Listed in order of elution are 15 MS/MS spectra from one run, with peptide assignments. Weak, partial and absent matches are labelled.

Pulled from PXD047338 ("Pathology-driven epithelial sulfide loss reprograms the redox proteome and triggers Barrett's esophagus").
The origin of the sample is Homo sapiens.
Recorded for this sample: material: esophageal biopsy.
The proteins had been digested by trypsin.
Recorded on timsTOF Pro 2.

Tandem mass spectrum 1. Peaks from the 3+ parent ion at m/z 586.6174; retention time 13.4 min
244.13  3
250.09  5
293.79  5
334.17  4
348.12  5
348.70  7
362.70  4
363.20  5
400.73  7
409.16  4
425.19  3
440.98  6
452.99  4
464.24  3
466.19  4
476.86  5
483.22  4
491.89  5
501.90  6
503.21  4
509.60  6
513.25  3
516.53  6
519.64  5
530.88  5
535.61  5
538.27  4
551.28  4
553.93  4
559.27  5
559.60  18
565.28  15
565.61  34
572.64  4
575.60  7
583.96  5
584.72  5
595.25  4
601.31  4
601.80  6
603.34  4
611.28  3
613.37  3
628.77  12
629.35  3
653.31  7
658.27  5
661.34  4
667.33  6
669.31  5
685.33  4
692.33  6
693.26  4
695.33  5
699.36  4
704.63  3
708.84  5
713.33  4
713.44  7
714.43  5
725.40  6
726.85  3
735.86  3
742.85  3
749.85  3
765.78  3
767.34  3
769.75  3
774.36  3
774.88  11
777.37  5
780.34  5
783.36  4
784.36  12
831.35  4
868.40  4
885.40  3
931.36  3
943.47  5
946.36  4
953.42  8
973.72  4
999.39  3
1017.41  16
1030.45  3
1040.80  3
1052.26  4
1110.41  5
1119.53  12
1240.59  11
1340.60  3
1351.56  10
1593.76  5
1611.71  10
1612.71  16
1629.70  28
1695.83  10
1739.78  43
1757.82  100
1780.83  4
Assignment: not identified

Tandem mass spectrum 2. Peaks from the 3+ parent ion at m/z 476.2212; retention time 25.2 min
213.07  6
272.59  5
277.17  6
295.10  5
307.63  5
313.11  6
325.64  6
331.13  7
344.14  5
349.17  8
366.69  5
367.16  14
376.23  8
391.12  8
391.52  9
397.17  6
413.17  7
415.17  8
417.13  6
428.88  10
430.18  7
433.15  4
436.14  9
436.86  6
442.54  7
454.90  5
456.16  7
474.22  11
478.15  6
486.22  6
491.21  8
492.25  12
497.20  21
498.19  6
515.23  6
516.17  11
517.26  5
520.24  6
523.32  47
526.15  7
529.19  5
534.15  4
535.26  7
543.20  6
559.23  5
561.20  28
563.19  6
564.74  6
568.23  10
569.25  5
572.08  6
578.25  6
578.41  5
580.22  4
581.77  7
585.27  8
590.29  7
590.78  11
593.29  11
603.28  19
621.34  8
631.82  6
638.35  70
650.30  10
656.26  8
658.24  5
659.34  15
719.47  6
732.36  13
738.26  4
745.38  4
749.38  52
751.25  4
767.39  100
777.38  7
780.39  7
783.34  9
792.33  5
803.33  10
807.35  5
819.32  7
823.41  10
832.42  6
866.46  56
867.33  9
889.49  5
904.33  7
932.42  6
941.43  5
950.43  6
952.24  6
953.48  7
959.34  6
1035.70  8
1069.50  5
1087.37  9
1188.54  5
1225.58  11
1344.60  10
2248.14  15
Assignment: T(-18.01)M(+15.99)QDSVEDFKTK, probability 35%; alternatively TM(+15.99)QD(-18.01)SVEDFKTK, probability 5%; alternatively something else, probability 60%
The peaks do not settle the modification site.
What each peak is (top candidate):
b2-H2O 213.07
internal QDS-H2O 313.11
internal QDS 331.13
b4-H2O 456.16
internal DFKT 492.25
b5-CH4SO 497.20
internal EDFK 520.24
y4 523.32
b5-H2O 543.20
b5 561.20
y5 638.35
y6-H2O 749.38
y6 767.39
y7 866.46
b8 904.33
y8 953.48

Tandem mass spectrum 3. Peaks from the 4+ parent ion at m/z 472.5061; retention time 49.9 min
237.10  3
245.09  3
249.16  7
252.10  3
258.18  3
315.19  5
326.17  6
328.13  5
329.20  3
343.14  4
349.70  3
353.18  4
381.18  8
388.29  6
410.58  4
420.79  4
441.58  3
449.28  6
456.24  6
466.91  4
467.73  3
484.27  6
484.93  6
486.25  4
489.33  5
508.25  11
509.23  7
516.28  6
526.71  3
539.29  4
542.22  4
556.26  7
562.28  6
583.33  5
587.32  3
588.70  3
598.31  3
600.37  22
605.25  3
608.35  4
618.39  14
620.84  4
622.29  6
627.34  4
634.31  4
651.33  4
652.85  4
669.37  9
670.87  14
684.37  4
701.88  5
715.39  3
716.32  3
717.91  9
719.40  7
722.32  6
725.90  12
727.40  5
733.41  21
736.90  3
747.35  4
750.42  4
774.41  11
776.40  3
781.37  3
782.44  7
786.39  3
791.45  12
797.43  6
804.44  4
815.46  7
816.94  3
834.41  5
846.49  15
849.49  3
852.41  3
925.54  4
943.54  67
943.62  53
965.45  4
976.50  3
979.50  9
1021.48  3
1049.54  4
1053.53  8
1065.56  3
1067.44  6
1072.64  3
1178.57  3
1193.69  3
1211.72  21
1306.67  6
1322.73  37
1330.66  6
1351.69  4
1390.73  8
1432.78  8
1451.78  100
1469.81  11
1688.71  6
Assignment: AAYLQET(-18.01)GKPLDETLKK, probability 75%; alternatively AAYLQE(-18.01)TGKPLDETLKK, probability 10%; alternatively something else, probability 15%
The peaks do not settle the modification site.
What each peak is (top candidate):
y2-NH3 258.18
y8 3+ 315.19
internal PLD 326.17
y3 388.29
y4 489.33
internal PLDET 556.26
y5-H2O 600.37
y5 618.39
y12 2+ 670.87
y6-H2O 715.39
y13-H2O 2+ 725.90
y6 733.41
y14-H2O 2+ 782.44
y14 2+ 791.45
y7 846.49
y8-H2O 925.54
y8 943.54
y11-H2O 1193.69
y11 1211.72
y12-H2O 1322.73
y13-NH3 1451.78

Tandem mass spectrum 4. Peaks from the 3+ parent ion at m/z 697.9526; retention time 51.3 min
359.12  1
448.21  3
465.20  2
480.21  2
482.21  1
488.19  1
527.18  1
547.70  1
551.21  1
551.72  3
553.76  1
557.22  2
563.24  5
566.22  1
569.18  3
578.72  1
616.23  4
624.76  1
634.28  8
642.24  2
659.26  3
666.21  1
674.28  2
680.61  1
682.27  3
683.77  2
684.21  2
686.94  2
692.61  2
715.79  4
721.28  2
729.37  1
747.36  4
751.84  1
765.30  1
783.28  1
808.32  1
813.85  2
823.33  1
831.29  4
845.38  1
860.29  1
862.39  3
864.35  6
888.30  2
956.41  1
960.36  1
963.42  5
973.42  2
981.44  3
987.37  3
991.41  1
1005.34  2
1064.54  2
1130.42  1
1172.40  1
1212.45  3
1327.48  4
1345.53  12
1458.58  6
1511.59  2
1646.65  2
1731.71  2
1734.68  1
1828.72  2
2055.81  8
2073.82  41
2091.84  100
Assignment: GDRSEDFGVNEDLADSDAR + an aluminium ion in place of three protons (+23.958 Da) (site open), probability 90%
What each peak is:
y4 448.21
b10 2+ 551.21
y5 563.24
b5 569.18
y6 634.28
b6-H2O 666.21
b6 684.21
b13-NH3 2+ 721.28
y7 747.36
b14 2+ 765.30
b7 831.29
y8 862.39
b8 888.30
y9-H2O 973.42
b9 987.37
y9 991.41
b11-H2O 1212.45
b12-H2O 1327.48
b13 1458.58
b14-H2O 1511.59
b17-H2O 1828.72
parent 2091.84

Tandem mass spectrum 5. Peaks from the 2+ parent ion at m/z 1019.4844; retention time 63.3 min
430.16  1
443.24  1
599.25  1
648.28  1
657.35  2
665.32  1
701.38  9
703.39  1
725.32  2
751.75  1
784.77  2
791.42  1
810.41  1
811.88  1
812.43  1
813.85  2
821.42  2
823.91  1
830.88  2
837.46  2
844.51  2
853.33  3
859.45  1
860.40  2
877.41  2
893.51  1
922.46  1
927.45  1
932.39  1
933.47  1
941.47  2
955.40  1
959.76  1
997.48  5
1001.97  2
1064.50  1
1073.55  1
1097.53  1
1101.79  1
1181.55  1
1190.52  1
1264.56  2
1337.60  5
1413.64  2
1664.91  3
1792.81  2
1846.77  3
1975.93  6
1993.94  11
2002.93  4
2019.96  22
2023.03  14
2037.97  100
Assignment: GQVGGQVSVEVDSAPGTDLAK with an aluminium ion in place of three protons (+23.958 Da) (unlocalised), probability 40%; alternatively something else, probability 60%
What each peak is:
y7 701.38
y16-NH3 2+ 811.88
b9 812.43
y9 859.45
y18 2+ 877.41
b11 1064.50
y11 1073.55
b14 1337.60
parent 2037.97

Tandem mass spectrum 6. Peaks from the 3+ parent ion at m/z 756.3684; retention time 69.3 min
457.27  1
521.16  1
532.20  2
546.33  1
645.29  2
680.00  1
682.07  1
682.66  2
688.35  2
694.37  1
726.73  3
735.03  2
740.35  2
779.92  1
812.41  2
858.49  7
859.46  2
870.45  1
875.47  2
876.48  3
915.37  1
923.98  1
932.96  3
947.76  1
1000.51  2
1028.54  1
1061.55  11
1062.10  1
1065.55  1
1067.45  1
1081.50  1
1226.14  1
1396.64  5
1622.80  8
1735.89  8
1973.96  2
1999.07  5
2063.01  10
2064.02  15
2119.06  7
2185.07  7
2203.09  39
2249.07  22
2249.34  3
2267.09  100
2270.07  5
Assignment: M(+15.99)GPTELLIEMEDW(+31.99)KGDKVK, probability 20%; alternatively M(+15.99)GPTELLIEM(+31.99)EDWKGDKVK, probability 15%; alternatively something else, probability 65%
The peaks do not settle the modification site.
What each peak is (top candidate):
b5 532.20
y5 546.33
b6 645.29
y17 3+ 688.35
b7-CH4SO 694.37
parent-CH4SO 3+ 735.03
b7-H2O 740.35
y14-H2O 2+ 859.46
y7-NH3 875.47
y15 2+ 932.96
b9 1000.51
y11 1396.64
y13 1622.80
y14 1735.89
y17 2063.01
y17 isotope 2064.02
parent 2267.09

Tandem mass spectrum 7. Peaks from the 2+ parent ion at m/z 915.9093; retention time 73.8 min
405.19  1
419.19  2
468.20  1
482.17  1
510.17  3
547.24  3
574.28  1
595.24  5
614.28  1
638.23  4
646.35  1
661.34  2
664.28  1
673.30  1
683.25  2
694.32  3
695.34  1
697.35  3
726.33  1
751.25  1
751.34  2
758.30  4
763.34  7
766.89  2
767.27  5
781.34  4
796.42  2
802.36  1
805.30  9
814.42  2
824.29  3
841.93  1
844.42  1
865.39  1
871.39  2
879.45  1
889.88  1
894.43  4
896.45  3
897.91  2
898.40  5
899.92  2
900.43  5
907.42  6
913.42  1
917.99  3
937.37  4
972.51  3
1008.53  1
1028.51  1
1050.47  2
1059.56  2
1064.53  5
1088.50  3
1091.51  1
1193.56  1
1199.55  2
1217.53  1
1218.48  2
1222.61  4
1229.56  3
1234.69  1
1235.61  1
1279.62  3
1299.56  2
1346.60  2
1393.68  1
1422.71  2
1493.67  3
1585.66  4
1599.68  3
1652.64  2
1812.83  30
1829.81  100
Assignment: AGVEEQEGLLSFQEDR plus an aluminium ion in place of three protons (+23.958 Da), site not determined, probability 90%
What each peak is:
y3 419.19
b5 510.17
y4 547.24
b6 638.23
y11 2+ 661.34
y5 694.32
y6-H2O 763.34
b7 767.27
y6 781.34
y13 2+ 802.36
b8 824.29
y15-H2O 2+ 871.39
y7 894.43
b9 937.37
b10 1050.47
y9 1064.53
y10 1193.56
y13-H2O 1585.66

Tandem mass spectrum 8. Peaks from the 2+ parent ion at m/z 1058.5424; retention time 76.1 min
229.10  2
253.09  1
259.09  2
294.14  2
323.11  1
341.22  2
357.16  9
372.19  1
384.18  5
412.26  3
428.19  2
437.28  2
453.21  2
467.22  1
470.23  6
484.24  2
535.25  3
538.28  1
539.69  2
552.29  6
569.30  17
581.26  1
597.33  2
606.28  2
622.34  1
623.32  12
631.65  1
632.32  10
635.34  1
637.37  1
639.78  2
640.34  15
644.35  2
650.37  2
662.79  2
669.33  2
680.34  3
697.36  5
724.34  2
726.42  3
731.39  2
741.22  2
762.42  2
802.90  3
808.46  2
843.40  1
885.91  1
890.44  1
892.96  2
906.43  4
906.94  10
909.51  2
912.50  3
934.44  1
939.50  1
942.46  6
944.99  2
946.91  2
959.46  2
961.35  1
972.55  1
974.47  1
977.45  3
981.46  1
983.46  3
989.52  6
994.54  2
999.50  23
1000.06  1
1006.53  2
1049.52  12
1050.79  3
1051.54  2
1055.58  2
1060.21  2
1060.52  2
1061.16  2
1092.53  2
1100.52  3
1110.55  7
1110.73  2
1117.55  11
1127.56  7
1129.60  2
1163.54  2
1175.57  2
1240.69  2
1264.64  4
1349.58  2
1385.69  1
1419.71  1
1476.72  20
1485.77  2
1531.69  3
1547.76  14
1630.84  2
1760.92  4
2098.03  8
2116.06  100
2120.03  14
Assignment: unassigned

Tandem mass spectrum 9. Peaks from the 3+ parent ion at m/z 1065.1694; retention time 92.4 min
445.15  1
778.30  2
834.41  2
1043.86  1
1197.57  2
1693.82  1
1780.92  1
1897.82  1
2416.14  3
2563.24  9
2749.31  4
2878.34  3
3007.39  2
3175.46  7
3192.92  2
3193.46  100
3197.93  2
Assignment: DAEEWFHT(-18.01)KSAELNKEVSTNTAM(+15.99)IQTSK, probability 15%; alternatively DAEEWFHTKS(-18.01)AELNKEVSTNTAM(+15.99)IQTSK, probability 10%; alternatively DAEEWFHTKSAE(-18.01)LNKEVSTNTAM(+15.99)IQTSK, probability 10%; alternatively something else, probability 65%
The peaks do not settle the modification site.
What each peak is (top candidate):
b4 445.15
b6 778.30
y15 2+ 834.41
y11 1197.57
y16 1780.92
b16 1897.82
y23 2563.24
y24 2749.31
y25 2878.34
y26 3007.39
parent 3193.46

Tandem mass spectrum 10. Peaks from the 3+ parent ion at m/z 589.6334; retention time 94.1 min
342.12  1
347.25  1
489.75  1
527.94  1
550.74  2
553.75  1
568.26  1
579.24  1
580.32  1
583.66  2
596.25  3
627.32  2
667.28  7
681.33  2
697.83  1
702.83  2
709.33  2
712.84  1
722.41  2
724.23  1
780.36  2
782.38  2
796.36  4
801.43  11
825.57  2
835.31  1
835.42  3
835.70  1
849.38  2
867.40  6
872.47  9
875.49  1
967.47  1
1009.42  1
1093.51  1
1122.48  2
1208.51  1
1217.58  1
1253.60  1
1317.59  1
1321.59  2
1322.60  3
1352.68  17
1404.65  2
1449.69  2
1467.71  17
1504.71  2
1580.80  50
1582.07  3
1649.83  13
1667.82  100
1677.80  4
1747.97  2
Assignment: VSLDVN(-17.03)HFAPDELTVK, probability 40%; alternatively something else, probability 60%
What each peak is:
y14-NH3 2+ 782.38
y7 801.43
y8 872.47
y11 1253.60
y12 1352.68
y13-H2O 1449.69
y13 1467.71
b14-NH3 1504.71
y14 1580.80
y15-H2O 1649.83
y15 1667.82

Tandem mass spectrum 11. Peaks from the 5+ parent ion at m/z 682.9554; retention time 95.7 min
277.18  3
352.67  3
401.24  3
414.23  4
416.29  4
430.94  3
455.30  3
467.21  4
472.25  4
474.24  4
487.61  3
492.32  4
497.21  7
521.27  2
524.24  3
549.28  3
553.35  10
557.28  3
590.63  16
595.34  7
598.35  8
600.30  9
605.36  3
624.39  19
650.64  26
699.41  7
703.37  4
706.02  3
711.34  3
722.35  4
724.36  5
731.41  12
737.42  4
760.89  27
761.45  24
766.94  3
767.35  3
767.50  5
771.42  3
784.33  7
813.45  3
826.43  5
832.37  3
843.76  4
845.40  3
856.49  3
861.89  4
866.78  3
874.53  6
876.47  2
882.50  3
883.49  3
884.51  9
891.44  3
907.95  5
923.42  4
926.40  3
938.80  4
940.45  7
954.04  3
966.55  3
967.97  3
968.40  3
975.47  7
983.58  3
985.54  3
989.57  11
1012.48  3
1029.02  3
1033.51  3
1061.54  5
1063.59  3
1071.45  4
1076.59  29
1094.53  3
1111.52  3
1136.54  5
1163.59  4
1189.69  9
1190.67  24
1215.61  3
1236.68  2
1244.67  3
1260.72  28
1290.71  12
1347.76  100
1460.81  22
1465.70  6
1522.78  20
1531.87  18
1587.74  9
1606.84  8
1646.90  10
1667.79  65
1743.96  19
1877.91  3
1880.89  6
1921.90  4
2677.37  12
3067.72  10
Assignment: KVADALTNAVAHVDDM(+15.99)PN(+0.98)ALSALSDLHAHKLR, probability 80%; alternatively KVADALTNAVAHVDDM(+15.99)PNALSALSDLHAHKLR isolated at M+1, probability 5%
Either deamidation, or the instrument picked a heavier isotope.
What each peak is (top candidate):
y4 2+ 277.18
b4 414.23
y3 416.29
y13 3+ 487.61
y4 553.35
y10 2+ 595.34
b6 598.35
y5 624.39
b7 699.41
b14 2+ 703.37
b15 2+ 760.89
y6 761.45
b8 813.45
y24 3+ 866.78
y7 874.53
b18 2+ 940.45
y8 989.57
y9 1076.59
b22 2+ 1111.52
y10 1189.69
y11 1260.72
b13 1290.71
y12 1347.76
y13 1460.81
y14 1531.87
y15 1646.90
b16 1667.79
y16 1743.96

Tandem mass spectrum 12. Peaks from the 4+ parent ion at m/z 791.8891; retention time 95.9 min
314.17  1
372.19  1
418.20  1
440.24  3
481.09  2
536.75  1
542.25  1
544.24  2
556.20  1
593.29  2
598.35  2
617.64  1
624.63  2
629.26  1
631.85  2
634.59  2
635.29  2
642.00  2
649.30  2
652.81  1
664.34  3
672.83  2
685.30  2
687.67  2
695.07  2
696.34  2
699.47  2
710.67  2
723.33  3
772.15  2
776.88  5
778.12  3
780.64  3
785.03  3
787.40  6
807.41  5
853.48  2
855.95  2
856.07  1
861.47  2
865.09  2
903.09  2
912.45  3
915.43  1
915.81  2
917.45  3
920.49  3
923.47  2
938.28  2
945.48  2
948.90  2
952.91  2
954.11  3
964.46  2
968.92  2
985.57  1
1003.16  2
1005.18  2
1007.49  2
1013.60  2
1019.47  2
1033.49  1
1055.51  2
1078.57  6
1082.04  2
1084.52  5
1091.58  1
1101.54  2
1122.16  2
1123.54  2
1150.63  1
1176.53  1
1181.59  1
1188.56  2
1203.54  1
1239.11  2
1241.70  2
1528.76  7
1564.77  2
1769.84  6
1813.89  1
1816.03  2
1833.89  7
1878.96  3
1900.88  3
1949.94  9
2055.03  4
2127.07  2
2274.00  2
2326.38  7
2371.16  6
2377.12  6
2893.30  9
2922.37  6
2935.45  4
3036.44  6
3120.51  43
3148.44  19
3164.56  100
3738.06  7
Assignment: no reliable match

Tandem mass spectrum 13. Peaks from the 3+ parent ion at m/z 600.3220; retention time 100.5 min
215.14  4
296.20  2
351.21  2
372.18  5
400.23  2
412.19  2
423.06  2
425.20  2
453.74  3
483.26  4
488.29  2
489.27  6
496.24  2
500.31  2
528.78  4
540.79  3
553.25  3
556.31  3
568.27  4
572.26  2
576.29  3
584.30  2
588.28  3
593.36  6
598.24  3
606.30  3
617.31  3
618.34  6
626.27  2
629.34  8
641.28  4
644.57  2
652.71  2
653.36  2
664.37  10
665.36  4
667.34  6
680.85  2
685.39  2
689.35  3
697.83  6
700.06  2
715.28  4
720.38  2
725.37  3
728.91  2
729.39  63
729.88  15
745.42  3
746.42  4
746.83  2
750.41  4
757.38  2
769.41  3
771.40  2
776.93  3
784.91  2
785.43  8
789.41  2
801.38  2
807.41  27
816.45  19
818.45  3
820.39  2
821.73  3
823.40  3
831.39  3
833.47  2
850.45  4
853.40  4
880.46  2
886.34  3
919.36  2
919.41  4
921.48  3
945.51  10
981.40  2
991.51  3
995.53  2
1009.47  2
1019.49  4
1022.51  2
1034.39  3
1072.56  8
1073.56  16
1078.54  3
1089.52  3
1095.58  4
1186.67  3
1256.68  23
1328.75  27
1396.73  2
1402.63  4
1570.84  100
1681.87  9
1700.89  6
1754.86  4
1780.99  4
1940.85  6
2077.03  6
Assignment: VELEAALQQ(+0.98)AKEELAR, probability 95%
Explained intensity: 40%
Bond coverage: 9 of 15
Order not shown by the fragments: E4-A5, A6-L7, K11-E12, E13-R16
What each peak is:
internal ELE 372.18
y4 488.29
y11 2+ 629.34
y13-H2O 2+ 720.38
y13 2+ 729.39
y6 745.42
y14-H2O 2+ 776.93
y7 816.45
y15 2+ 850.45
y8 945.51
y9 1073.56
y14 1570.84
y15-H2O 1681.87

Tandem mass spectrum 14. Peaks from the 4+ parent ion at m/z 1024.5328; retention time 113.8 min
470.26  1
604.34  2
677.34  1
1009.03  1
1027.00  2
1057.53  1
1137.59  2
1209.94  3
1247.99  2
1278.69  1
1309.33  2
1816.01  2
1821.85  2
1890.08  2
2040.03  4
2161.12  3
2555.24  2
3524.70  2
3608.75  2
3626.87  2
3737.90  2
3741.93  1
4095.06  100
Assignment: none found

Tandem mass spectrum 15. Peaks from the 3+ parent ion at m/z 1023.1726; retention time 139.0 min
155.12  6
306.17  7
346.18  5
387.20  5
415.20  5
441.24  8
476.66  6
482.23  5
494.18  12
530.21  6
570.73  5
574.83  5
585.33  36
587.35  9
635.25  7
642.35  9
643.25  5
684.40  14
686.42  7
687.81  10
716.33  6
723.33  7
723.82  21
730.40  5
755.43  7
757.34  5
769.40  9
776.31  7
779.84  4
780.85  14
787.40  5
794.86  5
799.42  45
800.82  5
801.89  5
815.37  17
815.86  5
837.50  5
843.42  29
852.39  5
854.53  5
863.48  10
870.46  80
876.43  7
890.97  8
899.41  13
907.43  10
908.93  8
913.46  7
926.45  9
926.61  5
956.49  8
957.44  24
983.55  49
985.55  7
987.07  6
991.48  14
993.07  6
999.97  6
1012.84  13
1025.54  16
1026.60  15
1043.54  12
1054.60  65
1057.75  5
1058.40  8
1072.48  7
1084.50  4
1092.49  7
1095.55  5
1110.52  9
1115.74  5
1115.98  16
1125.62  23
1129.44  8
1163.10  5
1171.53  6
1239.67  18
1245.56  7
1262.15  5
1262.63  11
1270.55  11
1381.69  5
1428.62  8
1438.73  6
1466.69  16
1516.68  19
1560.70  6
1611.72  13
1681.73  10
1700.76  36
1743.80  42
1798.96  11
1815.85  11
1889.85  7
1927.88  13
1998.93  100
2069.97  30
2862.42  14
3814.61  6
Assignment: M(+15.99)SVSMTM(+31.99)NGAVIPVLANFIVTGEEQGVPK, probability 15%; alternatively MSVSM(+31.99)TM(+15.99)NGAVIPVLANFIVTGEEQGVPK, probability 10%; alternatively something else, probability 75%
The peaks do not settle the modification site.
What each peak is (top candidate):
b6-H2O 635.25
y8 843.42
y17-NH3 2+ 890.97
y10-H2O 1025.54
y10 1043.54
b10 1058.40
b12 1270.55
b14 1466.69